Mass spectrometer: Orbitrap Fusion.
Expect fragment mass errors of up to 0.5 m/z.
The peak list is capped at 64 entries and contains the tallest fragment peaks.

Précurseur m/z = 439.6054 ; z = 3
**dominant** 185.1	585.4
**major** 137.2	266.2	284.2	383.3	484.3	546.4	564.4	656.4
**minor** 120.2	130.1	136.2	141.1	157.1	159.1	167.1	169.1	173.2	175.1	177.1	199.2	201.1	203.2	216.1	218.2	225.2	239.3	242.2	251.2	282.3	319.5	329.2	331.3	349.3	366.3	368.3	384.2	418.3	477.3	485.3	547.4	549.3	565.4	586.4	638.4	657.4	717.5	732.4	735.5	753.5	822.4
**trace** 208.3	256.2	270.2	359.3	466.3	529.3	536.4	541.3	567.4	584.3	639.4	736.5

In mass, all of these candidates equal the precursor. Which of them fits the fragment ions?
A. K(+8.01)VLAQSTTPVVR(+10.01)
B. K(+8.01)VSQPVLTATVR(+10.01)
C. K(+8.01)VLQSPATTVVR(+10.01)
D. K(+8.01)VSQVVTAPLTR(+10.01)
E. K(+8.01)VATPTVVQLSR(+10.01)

K(+8.01)VLQSPATTVVR(+10.01), listed as C.

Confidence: 99%
Peak assignments:
* 185.1 = y1 +R(+10.01)
* 284.2 = y2 +V
* 383.3 = y3 +V
* 484.3 = y4 +T
* 585.4 = y5 +T
* 656.4 = y6 +A
* 753.5 = y7 +P
* 541.3 = y10^2+ +LQS
* 349.3 = b3 +K(+8.01)VL
* 175.1 = b3^2+
* 477.3 = b4 +Q
* 239.3 = b4^2+
* 564.4 = b5 +S
* 732.4 = b7 +PA
* 167.1 = y1-H2O
* 266.2 = y2-H2O
* 466.3 = y4-H2O
* 218.2 = b2-H2O
* 546.4 = b5-H2O
* 536.4 = a5
* 331.3 = b3-H2O or b6^2+
* 384.2 = y3 iso1
* 485.3 = y4 iso1
* 565.4 = b5 iso1
* 586.4 = y5 iso1
* 657.4 = y6 iso1